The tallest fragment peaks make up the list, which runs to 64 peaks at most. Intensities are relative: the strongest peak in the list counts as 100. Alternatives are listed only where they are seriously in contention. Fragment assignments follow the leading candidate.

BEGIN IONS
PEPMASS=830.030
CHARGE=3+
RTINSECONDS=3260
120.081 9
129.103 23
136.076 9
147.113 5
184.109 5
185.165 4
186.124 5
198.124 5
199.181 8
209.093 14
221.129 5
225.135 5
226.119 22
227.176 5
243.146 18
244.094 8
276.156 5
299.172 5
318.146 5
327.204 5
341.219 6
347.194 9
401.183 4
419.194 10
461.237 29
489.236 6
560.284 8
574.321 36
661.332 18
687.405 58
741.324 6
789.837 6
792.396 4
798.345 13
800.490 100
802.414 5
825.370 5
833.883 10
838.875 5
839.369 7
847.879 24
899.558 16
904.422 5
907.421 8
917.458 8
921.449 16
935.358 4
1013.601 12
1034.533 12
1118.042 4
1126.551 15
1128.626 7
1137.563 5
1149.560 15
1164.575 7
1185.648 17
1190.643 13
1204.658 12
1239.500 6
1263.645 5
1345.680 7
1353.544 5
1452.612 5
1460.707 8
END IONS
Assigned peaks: 147.11 is y1 +K, 276.16 is y2 +E, 1126.55 is y9, 129.10 is y1-18, 221.13 is a2, 120.08 is imm. F, 136.08 is imm. Y
Top candidate: FTDASWDGDGFYYSSYPRPEK
Chance of being right: 60%

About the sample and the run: Recorded for this sample: organism: mouse cecal microbiota; treatment: 100% U-13C glucose labelling; medium: deoxygenated M9 medium with 0.3 g/L sodium thioglycolate; setting: anaerobic incubation. Enzymatic digestion was performed using trypsin. Fragmentation: HCD; instrument: Orbitrap Fusion Lumos.